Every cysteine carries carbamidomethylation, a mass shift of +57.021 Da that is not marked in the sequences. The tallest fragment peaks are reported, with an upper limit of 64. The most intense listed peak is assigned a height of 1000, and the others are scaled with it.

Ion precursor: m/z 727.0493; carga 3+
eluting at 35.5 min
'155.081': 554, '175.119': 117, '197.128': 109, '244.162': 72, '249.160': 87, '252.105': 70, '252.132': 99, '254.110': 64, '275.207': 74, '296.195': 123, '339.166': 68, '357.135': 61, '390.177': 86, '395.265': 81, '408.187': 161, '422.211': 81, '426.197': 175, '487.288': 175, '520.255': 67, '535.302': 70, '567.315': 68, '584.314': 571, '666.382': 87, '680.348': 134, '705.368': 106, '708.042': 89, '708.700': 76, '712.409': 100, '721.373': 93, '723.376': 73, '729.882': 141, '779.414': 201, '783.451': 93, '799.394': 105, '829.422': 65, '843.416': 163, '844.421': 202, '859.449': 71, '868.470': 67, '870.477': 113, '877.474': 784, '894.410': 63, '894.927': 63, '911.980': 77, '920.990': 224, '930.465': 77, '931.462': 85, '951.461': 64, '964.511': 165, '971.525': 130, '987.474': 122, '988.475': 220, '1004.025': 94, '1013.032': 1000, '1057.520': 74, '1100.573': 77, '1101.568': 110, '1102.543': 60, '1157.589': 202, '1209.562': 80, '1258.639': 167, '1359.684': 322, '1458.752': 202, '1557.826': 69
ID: GPPSSPVVVTTGETSAKPGSAPR
How sure: 99%
Runners-up: n/a
PTMs: none
Chemical formula: C93H155N27O33
Theoretical neutral mass: 2178.1281 Da
Precursor error: -0.9 ppm
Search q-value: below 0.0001
Stretches of unproven order: P6-V7, P18-P22
Assigned peaks: 155.081 b2; 175.119 y1; 197.128 PV internal; 252.132 b3; 296.195 PVV internal; 339.166 b4; 395.265 PVVV internal; 408.187 b5-H2O; 426.197 b5; 567.315 PSSPVV internal; 584.314 y6; 680.348 y14^2; 708.042 y22^3; 712.409 y7; 721.373 prec-NH3^3; 729.882 y15^2; 779.414 y16^2; 783.451 y8; 868.470 y18-H2O^2; 870.477 y9; 877.474 y18^2; 911.980 y19-H2O^2; 920.990 y19^2; 964.511 y20^2; 971.525 y10; 1004.025 y21-H2O^2; 1013.032 y21^2; 1100.573 y11; 1157.589 y12; 1258.639 y13; 1359.684 y14; 1458.752 y15; 1557.826 y16

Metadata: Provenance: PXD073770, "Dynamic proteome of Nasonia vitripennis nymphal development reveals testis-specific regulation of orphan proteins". The specimen is from Nasonia vitripennis. Protease used: trypsin. The data come from Q Exactive HF.